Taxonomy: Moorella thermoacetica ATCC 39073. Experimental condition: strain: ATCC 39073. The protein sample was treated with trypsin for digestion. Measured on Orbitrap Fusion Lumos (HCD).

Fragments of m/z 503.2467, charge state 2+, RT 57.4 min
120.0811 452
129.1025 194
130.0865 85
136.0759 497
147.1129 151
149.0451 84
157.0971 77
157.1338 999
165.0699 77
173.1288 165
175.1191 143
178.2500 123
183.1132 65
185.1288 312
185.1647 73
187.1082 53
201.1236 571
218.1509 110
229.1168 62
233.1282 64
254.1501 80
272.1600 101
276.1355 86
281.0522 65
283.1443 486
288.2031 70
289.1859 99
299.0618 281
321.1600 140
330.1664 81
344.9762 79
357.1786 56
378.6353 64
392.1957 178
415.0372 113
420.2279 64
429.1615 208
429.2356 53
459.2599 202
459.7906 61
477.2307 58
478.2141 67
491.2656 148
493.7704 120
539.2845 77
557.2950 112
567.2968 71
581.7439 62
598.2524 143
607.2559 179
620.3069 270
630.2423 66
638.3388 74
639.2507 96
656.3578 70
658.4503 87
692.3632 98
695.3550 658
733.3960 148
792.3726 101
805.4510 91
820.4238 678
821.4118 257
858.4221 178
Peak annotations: 120.0811 F immonium, 129.1025 y1-H2O, 130.0865 y1-NH3, 136.0759 Y immonium, 147.1129 y1, 201.1236 y2-NH3, 218.1509 y2, 272.1600 y3-NH3, 276.1355 int GAF, 283.1443 a2, 289.1859 y3, 420.2279 y4, 567.2968 y5, 638.3388 y6, 695.3550 y7, 858.4221 y8
Sequences that fit:
#1 FYGAFMAAK | 99%
Theoretical neutral mass: 1004.4790 Da | Error: -0.1 ppm | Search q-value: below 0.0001 | Measured neutral mass: 1004.479 Da | Order not fixed by the main ion series: none